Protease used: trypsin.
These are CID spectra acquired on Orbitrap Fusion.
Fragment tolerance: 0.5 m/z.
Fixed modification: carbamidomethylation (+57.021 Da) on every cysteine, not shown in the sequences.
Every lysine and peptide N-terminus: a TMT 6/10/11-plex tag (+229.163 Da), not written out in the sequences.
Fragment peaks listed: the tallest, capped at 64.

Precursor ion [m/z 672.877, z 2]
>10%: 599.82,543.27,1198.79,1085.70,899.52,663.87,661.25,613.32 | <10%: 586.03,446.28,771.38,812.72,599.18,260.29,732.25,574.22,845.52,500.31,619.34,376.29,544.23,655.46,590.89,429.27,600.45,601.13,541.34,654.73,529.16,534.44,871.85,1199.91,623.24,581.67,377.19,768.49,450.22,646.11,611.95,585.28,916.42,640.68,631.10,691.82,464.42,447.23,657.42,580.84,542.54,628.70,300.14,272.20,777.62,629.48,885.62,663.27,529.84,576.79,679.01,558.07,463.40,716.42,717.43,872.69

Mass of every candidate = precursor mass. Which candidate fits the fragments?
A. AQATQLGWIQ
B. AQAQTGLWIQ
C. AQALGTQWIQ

AQALGTQWIQ, listed as C. Counting the matched b and y ions gives 10 for A, 11 for B and 13 for C.

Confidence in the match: 0.99
What each peak is: [(1198.79, "b(9)"), (1085.70, "b(8)"), (899.52, "b(7)"), (663.87, "parent-H2O++"), (613.32, "b(4)"), (446.28, "y(3)"), (771.38, "b(6)"), (260.29, "y(2)"), (732.25, "y(6)"), (574.22, "y(4)"), (845.52, "y(7)"), (500.31, "b(3)"), (1199.91, "b(9) M+1"), (447.23, "y(3) M+1")]